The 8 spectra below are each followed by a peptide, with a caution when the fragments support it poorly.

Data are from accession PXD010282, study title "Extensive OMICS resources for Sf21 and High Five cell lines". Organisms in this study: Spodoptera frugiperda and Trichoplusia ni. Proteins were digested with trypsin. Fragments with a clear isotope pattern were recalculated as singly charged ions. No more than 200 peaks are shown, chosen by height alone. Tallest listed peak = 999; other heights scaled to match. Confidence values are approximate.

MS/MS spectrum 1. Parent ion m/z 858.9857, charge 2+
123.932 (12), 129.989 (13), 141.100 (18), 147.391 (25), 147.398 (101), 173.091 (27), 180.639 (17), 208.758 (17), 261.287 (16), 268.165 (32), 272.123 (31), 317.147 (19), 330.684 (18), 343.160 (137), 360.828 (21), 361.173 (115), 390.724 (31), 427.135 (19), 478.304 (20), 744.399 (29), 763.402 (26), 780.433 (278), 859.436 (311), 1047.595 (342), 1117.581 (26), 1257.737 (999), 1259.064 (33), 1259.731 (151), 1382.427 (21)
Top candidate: TSTAVPLPAVPPSGVAPR
Conf.: tentative
Matched peaks:
m/z 1257.737: y13
m/z 1047.595: y11
m/z 780.433: y8
m/z 343.160: b4-H2O
m/z 361.173: b4
m/z 268.165: int AVP
m/z 272.123: b3-H2O
m/z 173.091: int TA
m/z 763.402: y8-NH3
m/z 478.304: int PLPAV

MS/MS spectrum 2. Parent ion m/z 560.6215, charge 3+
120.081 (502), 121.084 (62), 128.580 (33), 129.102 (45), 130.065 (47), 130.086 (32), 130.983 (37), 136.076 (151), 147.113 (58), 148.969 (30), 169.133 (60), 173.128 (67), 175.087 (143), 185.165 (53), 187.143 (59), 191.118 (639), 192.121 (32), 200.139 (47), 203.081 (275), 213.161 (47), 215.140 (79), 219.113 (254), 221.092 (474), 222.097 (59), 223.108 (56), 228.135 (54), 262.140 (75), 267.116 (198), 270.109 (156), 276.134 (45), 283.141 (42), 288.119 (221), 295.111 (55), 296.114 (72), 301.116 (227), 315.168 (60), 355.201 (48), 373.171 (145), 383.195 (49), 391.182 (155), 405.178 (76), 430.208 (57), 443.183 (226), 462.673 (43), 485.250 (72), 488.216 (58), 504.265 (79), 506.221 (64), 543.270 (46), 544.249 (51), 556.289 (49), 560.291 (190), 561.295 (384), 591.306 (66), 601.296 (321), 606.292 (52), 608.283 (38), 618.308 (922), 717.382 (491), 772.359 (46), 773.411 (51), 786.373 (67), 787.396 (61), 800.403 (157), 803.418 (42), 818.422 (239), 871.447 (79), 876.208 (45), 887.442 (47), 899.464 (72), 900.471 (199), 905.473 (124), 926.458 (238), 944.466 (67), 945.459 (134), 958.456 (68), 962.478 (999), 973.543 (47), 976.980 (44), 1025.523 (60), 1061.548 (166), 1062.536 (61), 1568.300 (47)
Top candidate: AFGETIVGSTVNIEDK
Conf.: firm
Modifications: none
Error: +0.8 ppm
Cleavages seen: 13 of 15
Matched peaks:
m/z 962.478: y9
m/z 618.308: y5
m/z 191.118: a2
m/z 120.081: imm. F
m/z 717.382: y6
m/z 601.296: b6-H2O
m/z 219.113: b2
m/z 818.422: y7
m/z 288.119: int GET
m/z 1061.548: y10
m/z 800.403: y7-H2O
m/z 270.109: int GET-H2O
m/z 391.182: y3
m/z 373.171: y3-H2O
m/z 945.459: b10-H2O
m/z 504.265: y4
m/z 215.140: int TI
m/z 405.178: b4
m/z 262.140: y2
m/z 944.466: y9-H2O
m/z 506.221: b5
m/z 121.084: imm. F 13C
m/z 1062.536: b11
m/z 315.168: int TVN
m/z 187.143: int TI-CO
m/z 147.113: y1
m/z 488.216: b5-H2O
m/z 228.135: int NI
m/z 185.165: int IV-CO
m/z 213.161: int IV
m/z 887.442: y8-H2O
m/z 200.139: int NI-CO
m/z 276.134: b3
m/z 129.102: y1-H2O
m/z 192.121: a2 13C
m/z 130.086: y1-NH3

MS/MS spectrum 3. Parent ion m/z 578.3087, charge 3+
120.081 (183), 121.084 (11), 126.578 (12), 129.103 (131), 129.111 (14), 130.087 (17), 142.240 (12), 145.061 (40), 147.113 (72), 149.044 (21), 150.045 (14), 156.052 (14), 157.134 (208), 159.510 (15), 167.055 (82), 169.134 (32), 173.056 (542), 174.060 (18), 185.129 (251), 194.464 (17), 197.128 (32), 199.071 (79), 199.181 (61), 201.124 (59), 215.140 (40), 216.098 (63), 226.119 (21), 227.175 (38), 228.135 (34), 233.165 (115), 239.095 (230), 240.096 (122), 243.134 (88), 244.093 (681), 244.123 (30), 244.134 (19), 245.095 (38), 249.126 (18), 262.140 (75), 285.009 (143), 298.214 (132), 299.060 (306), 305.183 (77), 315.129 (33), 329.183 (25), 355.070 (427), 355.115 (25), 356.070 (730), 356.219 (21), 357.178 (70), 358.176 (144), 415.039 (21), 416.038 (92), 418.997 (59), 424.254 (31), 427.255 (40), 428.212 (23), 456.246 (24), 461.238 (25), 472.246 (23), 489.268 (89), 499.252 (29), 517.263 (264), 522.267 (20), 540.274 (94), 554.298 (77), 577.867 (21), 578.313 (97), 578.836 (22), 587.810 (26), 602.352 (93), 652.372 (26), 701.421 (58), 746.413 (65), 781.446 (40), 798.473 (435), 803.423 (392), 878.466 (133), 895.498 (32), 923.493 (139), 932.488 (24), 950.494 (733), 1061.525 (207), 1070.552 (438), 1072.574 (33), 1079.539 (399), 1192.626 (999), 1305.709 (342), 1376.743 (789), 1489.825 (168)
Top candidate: DGAIAILEFGTKPDGTK
Conf.: firm
Modifications: none
Error: -0.0 ppm
Cleavages seen: 12 of 16
Matched peaks:
m/z 1192.626: y11
m/z 1376.743: y13
m/z 950.494: y9
m/z 244.093: b3
m/z 173.056: b2
m/z 1070.552: b11-H2O
m/z 1079.539: y10
m/z 803.423: y8
m/z 1305.709: y12
m/z 517.263: y5
m/z 185.129: int AI
m/z 157.134: int AI-CO
m/z 1061.525: y10-H2O
m/z 120.081: imm. F
m/z 1489.825: y14
m/z 298.214: int IAI
m/z 129.103: y1-H2O
m/z 578.313: prec+++
m/z 540.274: y10++
m/z 243.134: int LE
m/z 305.183: y3
m/z 147.113: y1
m/z 357.178: b4
m/z 746.413: y7
m/z 216.098: a3
m/z 199.181: int IL-CO
m/z 215.140: int LE-CO
m/z 145.061: a2
m/z 427.255: int AILE
m/z 245.095: b3 13C
m/z 227.175: int IL
m/z 499.252: y5-H2O
m/z 587.810: y11-H2O++
m/z 329.183: a4
m/z 932.488: y9-H2O
m/z 428.212: b5
m/z 356.219: int ILE
m/z 174.060: b2 13C
m/z 130.087: y1-NH3
m/z 121.084: imm. F 13C

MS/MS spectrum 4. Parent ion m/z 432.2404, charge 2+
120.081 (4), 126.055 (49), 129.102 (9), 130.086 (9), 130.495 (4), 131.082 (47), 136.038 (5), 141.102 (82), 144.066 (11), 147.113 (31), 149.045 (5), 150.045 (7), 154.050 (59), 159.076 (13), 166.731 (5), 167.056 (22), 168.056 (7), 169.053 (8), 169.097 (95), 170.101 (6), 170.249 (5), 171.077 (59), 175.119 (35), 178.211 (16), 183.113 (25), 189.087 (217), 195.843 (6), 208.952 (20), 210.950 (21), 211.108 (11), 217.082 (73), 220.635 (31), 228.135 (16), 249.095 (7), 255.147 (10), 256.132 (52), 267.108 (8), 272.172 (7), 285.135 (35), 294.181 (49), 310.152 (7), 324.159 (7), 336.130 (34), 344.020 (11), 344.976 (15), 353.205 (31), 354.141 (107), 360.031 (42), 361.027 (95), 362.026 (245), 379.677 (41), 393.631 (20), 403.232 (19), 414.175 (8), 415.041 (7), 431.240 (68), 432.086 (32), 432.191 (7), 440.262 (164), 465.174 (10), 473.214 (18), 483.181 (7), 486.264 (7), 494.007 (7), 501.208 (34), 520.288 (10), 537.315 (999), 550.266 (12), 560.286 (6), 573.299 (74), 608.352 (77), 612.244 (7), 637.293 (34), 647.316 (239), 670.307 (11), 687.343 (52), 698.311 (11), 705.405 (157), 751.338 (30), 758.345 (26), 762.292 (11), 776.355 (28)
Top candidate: SAPAPPAPR
Conf.: firm
Modifications: none
Error: +0.2 ppm
Cleavages seen: 6 of 8
Matched peaks:
m/z 537.315: y5
m/z 440.262: y4
m/z 705.405: y7
m/z 169.097: int AP
m/z 141.102: int AP-CO
m/z 608.352: y6
m/z 256.132: b3
m/z 131.082: a2
m/z 175.119: y1
m/z 353.205: y7++
m/z 220.635: y4++
m/z 228.135: a3
m/z 159.076: b2
m/z 520.288: y5-NH3
m/z 255.147: y2-NH3
m/z 272.172: y2
m/z 170.101: int AP 13C

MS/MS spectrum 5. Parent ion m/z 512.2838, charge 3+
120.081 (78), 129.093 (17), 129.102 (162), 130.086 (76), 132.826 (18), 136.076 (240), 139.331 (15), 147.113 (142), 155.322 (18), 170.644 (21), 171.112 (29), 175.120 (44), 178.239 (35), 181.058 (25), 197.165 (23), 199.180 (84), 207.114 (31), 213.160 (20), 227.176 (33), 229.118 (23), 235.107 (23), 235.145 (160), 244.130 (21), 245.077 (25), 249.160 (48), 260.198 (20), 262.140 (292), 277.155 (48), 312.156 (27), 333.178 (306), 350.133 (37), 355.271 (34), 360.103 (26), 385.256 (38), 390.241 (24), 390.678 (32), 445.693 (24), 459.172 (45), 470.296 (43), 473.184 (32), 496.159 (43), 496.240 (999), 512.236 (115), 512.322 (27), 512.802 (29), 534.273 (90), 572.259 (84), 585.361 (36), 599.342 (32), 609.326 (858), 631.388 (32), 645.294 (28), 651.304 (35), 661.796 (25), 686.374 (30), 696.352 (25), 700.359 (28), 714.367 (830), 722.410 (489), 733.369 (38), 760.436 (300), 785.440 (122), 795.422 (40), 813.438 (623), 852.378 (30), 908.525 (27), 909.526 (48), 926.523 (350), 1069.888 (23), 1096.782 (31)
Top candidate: KIIDEDVLLYADK
Conf.: firm
Modifications: none
Error: +0.4 ppm
Cleavages seen: 10 of 12
Matched peaks:
m/z 496.240: y4
m/z 609.326: y5
m/z 714.367: b6
m/z 813.438: b7
m/z 722.410: y6
m/z 926.523: b8
m/z 333.178: y3
m/z 262.140: y2
m/z 136.076: imm. Y
m/z 129.102: y1-H2O
m/z 147.113: y1
m/z 785.440: a7
m/z 199.180: int II-CO
m/z 130.086: y1-NH3
m/z 277.155: int LY
m/z 249.160: int LY-CO
m/z 459.172: int DEDV
m/z 470.296: b4
m/z 795.422: b7-H2O
m/z 350.133: int YAD
m/z 355.271: b3
m/z 227.176: int II
m/z 599.342: b5
m/z 207.114: int YA-CO
m/z 686.374: a6
m/z 360.103: int DED
m/z 245.077: int DE
m/z 696.352: b6-H2O
m/z 390.241: int LLY
m/z 235.107: int YA
m/z 229.118: int ID
m/z 244.130: y2-H2O
m/z 213.160: int VL

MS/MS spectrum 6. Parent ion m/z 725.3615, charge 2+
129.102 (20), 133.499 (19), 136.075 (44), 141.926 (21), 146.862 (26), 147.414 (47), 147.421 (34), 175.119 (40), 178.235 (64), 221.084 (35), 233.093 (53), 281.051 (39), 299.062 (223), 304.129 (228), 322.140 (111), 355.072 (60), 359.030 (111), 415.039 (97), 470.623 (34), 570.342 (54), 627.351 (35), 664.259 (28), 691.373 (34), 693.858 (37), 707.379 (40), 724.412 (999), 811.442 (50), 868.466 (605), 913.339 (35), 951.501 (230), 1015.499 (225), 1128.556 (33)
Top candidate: YSALM(+15.99)GSPGPGGLAR
Conf.: firm
Modifications: oxidation on M5
Error: +0.2 ppm
Cleavages seen: 7 of 14
Matched peaks:
m/z 868.466: y10
m/z 951.501: y11-CH4SO
m/z 304.129: b3-H2O
m/z 1015.499: y11
m/z 322.140: b3
m/z 570.342: y6
m/z 233.093: b2-H2O
m/z 811.442: y9
m/z 136.075: imm. Y
m/z 707.379: y8-NH3
m/z 175.119: y1
m/z 627.351: y7

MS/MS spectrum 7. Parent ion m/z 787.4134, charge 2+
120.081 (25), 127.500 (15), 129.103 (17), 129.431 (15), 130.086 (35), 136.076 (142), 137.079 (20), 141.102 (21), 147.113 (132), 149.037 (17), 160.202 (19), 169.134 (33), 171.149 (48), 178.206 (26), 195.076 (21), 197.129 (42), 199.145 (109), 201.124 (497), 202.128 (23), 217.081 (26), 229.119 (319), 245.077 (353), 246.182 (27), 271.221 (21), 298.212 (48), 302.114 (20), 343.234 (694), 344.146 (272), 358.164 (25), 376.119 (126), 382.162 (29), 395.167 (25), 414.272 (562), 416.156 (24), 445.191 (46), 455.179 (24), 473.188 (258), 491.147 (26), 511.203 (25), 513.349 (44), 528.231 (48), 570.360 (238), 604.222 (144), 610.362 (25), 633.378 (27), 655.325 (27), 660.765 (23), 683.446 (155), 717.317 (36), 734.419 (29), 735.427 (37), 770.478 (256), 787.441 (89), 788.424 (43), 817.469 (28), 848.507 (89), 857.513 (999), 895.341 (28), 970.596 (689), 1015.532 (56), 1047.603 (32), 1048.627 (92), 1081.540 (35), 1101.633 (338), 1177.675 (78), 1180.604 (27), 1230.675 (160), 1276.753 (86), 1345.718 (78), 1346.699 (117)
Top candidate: DLDEMLSSLGVAPVK
Conf.: firm
Modifications: none
Error: +3.4 ppm
Cleavages seen: 12 of 14
Matched peaks:
m/z 857.513: y9
m/z 343.234: y3
m/z 970.596: y10
m/z 414.272: y4
m/z 201.124: a2
m/z 245.077: int DE
m/z 1101.633: y11
m/z 229.119: b2
m/z 344.146: b3
m/z 473.188: b4
m/z 770.478: y8
m/z 570.360: y6
m/z 1230.675: y12
m/z 683.446: y7
m/z 604.222: b5
m/z 147.113: y1
m/z 376.119: int DEM
m/z 1345.718: y13
m/z 445.191: a4
m/z 197.129: int PV
m/z 717.317: b6
m/z 130.086: y1-NH3
m/z 169.134: int PV-CO
m/z 246.182: y2
m/z 217.081: int DE-CO
m/z 358.164: int LDE
m/z 455.179: b4-H2O
m/z 202.128: a2 13C
m/z 129.103: y1-H2O

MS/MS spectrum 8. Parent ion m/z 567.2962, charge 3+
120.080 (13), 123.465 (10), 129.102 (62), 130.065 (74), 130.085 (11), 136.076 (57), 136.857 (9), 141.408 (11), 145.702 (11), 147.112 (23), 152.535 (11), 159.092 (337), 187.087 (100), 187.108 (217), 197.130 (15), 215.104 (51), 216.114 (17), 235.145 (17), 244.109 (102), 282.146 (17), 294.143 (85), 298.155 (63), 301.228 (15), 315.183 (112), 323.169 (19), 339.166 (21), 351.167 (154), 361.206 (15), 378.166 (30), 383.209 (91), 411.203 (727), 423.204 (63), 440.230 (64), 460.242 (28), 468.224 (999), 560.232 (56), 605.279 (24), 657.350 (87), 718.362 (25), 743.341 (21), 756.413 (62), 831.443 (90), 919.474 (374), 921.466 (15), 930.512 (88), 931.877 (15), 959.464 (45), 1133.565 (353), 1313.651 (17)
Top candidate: TNTENPLVLIDEVDK
Conf.: good
Modifications: none
Error: -0.5 ppm
Cleavages seen: 7 of 14
Matched peaks:
m/z 351.167: y6-NH3++
m/z 831.443: y7
m/z 930.512: y8
m/z 129.102: y1-H2O
m/z 560.232: b5
m/z 718.362: y6
m/z 605.279: y5
m/z 147.112: y1
m/z 361.206: y3
m/z 130.085: y1-NH3